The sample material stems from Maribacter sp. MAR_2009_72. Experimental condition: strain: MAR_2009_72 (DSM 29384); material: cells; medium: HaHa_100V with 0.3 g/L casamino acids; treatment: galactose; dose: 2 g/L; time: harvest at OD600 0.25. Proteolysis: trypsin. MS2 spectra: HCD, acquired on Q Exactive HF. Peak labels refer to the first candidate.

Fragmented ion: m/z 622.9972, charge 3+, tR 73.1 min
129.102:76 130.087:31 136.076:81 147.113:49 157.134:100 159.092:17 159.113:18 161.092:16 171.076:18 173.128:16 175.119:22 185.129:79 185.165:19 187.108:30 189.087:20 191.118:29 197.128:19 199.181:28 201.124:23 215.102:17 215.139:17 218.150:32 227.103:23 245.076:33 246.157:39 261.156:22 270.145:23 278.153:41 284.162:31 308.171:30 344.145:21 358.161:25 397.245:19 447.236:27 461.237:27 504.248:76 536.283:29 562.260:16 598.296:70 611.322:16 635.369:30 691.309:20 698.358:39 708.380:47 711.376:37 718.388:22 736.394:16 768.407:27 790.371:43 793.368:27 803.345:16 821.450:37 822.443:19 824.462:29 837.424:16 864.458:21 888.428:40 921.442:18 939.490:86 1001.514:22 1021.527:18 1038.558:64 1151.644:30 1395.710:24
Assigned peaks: 147.113 is y1+, 218.150 is y2+, 461.237 is y4+, 598.296 is y5+, 711.376 is y6+, 824.462 is y7+, 939.490 is y8+, 1038.558 is y9+, 1151.644 is y10+, 1395.710 is y12+, 698.358 is y12++, 185.129 is b2+, 129.102 is y1-H2O+, 130.087 is y1-NH3+, 201.124 is y2-NH3+, 1021.527 is y9-NH3+, 157.134 is a2+, 344.145 is internal VDE, 358.161 is internal DEL
Top hit: LATSVDELVDLLHNEAK
Match probability: 99%
Runners-up: nothing close
Modifications: none; Formula: C81H135N21O29; Monoisotopic mass: 1865.9735 Da; Order not shown by the fragments: L1-A2, T3-V5, D6-E7, N14-E15